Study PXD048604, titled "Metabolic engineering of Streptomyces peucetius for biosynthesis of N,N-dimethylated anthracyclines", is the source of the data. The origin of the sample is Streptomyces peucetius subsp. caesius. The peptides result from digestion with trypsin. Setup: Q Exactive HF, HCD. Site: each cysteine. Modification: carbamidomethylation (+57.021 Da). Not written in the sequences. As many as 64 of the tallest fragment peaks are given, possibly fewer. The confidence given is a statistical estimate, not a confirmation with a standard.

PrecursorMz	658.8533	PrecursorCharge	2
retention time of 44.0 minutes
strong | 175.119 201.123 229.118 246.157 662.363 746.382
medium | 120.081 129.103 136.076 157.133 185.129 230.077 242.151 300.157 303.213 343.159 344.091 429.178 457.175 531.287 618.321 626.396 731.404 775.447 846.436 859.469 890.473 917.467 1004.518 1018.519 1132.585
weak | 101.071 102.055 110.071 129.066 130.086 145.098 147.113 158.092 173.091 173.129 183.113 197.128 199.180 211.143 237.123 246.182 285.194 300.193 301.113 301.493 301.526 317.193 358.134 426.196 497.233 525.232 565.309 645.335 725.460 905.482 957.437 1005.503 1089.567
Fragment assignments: y1 +R at 175.119, y2 +A at 246.157, y3 +A at 317.193, y5 +FT at 565.309, y6 +P at 662.363, y7 +L at 775.447, y8 +D at 890.473, y9 +N at 1004.518, y11 +GA at 1132.585, b2 +IA at 185.129, b3 +G at 242.151, y1-NH3 at 158.092, y6-NH3 at 645.335, b6-NH3 at 525.232, a2 at 157.133, int(AND) at 301.113, int(NDL) at 343.159, int(GAND) at 358.134, immonium F at 120.081
Top hit: IAGANDLPFTAAR
Conf.: 0.99
Alternative assignments: none found
Modifications: none; Elemental formula: C58H93N17O18; Calculated monoisotopic mass: 1315.6884 Da; Error: +2.7 ppm; Explained intensity: 42%; Bonds covered: 10 of 12; Source protein: inositol-phosphate phosphatase (OGH68_30990, A0ABY6IFF4); Location: 247-259